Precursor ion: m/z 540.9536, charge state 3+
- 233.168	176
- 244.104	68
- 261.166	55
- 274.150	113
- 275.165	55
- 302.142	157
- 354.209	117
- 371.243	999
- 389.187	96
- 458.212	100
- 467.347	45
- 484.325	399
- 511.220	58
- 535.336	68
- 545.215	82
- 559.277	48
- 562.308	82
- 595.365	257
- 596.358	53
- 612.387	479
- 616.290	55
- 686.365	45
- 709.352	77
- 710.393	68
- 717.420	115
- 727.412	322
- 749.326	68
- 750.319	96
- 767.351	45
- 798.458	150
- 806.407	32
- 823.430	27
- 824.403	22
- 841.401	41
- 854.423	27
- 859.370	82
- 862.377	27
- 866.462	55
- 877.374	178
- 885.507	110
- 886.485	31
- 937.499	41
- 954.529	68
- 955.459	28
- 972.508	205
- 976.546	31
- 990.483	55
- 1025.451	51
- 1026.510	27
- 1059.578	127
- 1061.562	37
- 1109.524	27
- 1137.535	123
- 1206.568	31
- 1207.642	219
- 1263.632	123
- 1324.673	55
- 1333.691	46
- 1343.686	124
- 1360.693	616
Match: FLPGFSSSADQLPVR (0.99)
Mass error: +5.1 ppm | Backbone bonds with an ion: 9 of 14 | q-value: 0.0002 | Residues the ladder does not order: F1-L2, G4-F5, P13-R15
What each peak is: y3 371.243 | y13 1360.693 | y5 612.387 | y4 484.325 | y6 727.412 | y5-NH3 595.365 | y9 972.508 | a2 233.168 | y7 798.458 | y13-NH3 1343.686 | b11 1137.535 | y12 1263.632 | y3-NH3 354.209 | PGFS internal 389.187 | b5 562.308 | y6-NH3 710.393 | b2 261.166

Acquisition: Organism: Xenopus laevis. Formaldehyde cross-linked nuclei, sonication, immunoprecipitation with anti-Plk1 or pre-immune serum on protein A Sepharose, short SDS-PAGE, in-gel trypsin digestion; nanoRSLC C18 75 cm, 180 min gradient, TripleTOF 4600, DDA top 20 CID. enzyme=trypsin. Spectra from TripleTOF 4600.